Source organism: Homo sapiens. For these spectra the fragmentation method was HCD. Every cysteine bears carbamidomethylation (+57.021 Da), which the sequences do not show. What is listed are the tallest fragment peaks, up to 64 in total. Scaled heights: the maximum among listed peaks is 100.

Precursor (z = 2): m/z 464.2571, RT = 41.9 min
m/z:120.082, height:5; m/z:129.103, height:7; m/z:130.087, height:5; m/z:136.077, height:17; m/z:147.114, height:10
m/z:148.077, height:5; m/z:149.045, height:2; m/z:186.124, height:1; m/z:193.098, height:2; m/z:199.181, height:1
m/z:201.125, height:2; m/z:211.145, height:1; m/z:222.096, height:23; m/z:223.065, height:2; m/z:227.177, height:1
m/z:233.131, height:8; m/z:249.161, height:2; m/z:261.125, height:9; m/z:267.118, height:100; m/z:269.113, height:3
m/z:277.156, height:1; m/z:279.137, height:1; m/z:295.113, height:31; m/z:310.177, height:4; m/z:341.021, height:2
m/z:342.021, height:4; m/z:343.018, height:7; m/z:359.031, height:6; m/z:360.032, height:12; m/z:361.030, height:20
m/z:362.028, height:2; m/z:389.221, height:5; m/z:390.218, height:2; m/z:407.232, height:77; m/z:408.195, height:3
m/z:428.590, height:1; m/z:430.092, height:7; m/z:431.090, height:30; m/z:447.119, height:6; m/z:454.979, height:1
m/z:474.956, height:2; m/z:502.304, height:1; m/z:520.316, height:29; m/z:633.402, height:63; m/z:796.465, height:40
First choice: MYILPYK (99%)
Chemical formula: C46H70N8O10S | Matched intensity: 74% | From protein: Beta-1,4-galactosyltransferase 6 (B4GALT6, Q9UBX8) | Species: Homo sapiens
Fragment assignments:
* 267.118 = a2
* 407.232 = y3
* 633.402 = y5
* 796.465 = y6
* 295.113 = b2
* 520.316 = y4
* 136.077 = imm(Y)
* 147.114 = y1
* 261.125 = int(PY)
* 233.131 = int(PY-CO)
* 129.103 = y1-H2O
* 389.221 = y3-H2O
* 130.087 = y1-NH3
* 310.177 = y2
* 408.195 = b3
* 249.161 = int(YI-CO)
* 390.218 = y6-NH3++
* 227.177 = int(IL)
* 277.156 = int(YI)
* 199.181 = int(IL-CO)
* 211.145 = int(LP)
* 502.304 = y4-H2O